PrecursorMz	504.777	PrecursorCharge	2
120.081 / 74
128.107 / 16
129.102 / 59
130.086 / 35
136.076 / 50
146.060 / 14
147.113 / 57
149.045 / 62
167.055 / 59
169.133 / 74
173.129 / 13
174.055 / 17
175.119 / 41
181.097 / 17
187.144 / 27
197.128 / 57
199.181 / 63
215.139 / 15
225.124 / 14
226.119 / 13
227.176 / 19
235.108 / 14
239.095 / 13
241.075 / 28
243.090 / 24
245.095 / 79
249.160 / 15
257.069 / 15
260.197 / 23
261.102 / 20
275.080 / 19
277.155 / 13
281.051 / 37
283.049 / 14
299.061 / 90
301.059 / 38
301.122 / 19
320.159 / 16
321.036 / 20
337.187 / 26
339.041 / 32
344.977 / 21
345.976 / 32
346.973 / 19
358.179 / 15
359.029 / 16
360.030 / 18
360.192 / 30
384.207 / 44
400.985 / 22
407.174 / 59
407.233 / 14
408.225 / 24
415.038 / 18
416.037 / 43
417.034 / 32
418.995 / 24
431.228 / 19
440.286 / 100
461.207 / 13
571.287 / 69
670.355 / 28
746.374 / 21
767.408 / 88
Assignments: 767.408 -> y6 | 571.287 -> y4 | 129.102 -> y1-H2O | 147.113 -> y1 | 136.076 -> Imm-Y | 384.207 -> y6²⁺ | 130.086 -> y1-NH3 | 360.192 -> internal PVY | 670.355 -> y5 | 337.187 -> y2 | 408.225 -> y3 | 431.228 -> internal PVYA | 320.159 -> y2-NH3
Proposed sequence: AGIPVYAW[+3.9949]K [highly likely, 90%]
Elemental formula: C49H73N11O12 | Calculated monoisotopic mass: 1007.5440 Da | Matched intensity: 26% | Species: Homo sapiens | Observed mass: 1007.539 Da | Residues whose order the peaks leave open: A1-I3

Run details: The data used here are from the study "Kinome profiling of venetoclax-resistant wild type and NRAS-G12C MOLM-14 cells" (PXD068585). Species of origin: Homo sapiens. The sample: strain: MOLM-14; material: cells; genotype: NRAS G12C; extract: multiplexed kinase inhibitor bead enrichment. The protease here was trypsin. Precursors were fragmented using HCD; instrument: Q Exactive HF.